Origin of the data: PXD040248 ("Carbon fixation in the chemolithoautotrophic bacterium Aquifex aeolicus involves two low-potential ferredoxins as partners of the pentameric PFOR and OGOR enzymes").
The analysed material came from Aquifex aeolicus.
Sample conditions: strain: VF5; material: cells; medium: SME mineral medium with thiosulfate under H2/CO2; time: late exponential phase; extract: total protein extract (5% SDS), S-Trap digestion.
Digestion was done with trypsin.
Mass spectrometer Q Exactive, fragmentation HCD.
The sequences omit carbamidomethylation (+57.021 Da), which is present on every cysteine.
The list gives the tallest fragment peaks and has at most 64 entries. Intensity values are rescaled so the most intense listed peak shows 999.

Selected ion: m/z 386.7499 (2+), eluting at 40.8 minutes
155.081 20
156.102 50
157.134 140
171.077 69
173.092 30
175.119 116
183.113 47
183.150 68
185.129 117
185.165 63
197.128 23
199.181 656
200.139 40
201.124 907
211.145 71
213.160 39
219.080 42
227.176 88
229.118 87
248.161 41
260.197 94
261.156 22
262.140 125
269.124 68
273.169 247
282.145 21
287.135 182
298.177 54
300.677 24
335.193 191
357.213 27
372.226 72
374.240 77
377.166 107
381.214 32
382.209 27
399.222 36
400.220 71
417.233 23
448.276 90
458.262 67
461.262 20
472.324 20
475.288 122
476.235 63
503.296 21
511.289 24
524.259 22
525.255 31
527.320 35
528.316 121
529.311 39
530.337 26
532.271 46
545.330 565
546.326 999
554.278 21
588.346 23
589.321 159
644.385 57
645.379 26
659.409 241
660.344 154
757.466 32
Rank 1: LIATNLK (confidence 0.99)
Chemical formula: C35H65N9O10; Monoisotopic mass: 771.4854 Da; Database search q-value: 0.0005; Neutral mass: 771.485 Da; Order taken from the database: L6-K7
Peaks accounted for:
155.081 20 n/a
156.102 50 n/a
157.134 140 n/a
171.077 69 n/a
173.092 30 n/a
175.119 116 n/a
183.113 47 n/a
183.150 68 n/a
185.129 117 n/a
185.165 63 n/a
197.128 23 n/a
199.181 656 a2
200.139 40 n/a
201.124 907 n/a
211.145 71 n/a
213.160 39 n/a
219.080 42 n/a
227.176 88 b2
229.118 87 n/a
248.161 41 n/a
260.197 94 y2
261.156 22 n/a
262.140 125 n/a
269.124 68 ATN-H2O internal
273.169 247 n/a
282.145 21 n/a
287.135 182 ATN internal
298.177 54 n/a
300.677 24 n/a
335.193 191 n/a
357.213 27 y3-NH3
372.226 72 n/a
374.240 77 y3
377.166 107 n/a
381.214 32 n/a
382.209 27 n/a
399.222 36 n/a
400.220 71 IATN internal
417.233 23 n/a
448.276 90 n/a
458.262 67 y4-NH3
461.262 20 n/a
472.324 20 n/a
475.288 122 y4
476.235 63 n/a
503.296 21 n/a
511.289 24 n/a
524.259 22 n/a
525.255 31 n/a
527.320 35 n/a
528.316 121 y5-H2O
529.311 39 n/a
530.337 26 n/a
532.271 46 n/a
545.330 565 n/a
546.326 999 y5
554.278 21 n/a
588.346 23 n/a
589.321 159 n/a
644.385 57 n/a
645.379 26 n/a
659.409 241 y6
660.344 154 n/a
757.466 32 n/a